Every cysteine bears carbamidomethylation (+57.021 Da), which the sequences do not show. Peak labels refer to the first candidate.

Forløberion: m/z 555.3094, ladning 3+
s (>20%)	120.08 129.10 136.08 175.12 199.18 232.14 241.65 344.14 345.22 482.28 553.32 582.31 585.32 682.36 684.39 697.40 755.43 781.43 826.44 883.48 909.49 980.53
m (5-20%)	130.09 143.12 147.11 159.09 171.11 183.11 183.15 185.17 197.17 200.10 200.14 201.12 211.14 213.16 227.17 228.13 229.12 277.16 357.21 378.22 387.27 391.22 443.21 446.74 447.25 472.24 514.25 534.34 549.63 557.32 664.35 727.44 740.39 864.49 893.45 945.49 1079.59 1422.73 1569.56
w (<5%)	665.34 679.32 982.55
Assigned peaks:
175.12  y1
232.14  y2
345.22  y3
482.28  y4
241.65  y4^2
553.32  y5
277.16  y5^2
682.36  y6
781.43  y7
391.22  y7^2
909.49  y8
980.53  y9
1079.59  y10
1422.73  y13
357.21  b3
472.24  b4
585.32  b5
684.39  b6
755.43  b7
378.22  b7^2
883.48  b8
982.55  b9
664.35  y6-H2O
665.34  y6-NH3
446.74  y8-NH3^2
727.44  a7
549.63  p-NH3^3
143.12  internal-VA-CO
171.11  internal-VA
185.17  internal-IV-CO
200.10  internal-AQ
200.14  internal-QV-CO
201.12  internal-ID-CO
213.16  internal-IV
228.13  internal-QV
229.12  internal-ID
344.14  internal-IDD
443.21  internal-DDIV
Peptide candidates:
#1 KIDDIVAQVEAHLGR (confidence 0.99)
Formula: C72H122N22O23 | Calculated monoisotopic mass: 1662.9053 Da | Matched intensity: 69% | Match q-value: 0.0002

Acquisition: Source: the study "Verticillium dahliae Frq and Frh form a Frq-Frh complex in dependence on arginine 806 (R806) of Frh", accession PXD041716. This one is from Verticillium dahliae JR2. Conditions of this sample: strain: JR2; material: mycelium; medium: simulated xylem medium; time: 2 days; extract: GFP pull-down eluate. Enzyme: trypsin. Analysis was carried out on Q Exactive HF. Fragment peaks have been charge-reduced to 1+ wherever their charge could be determined.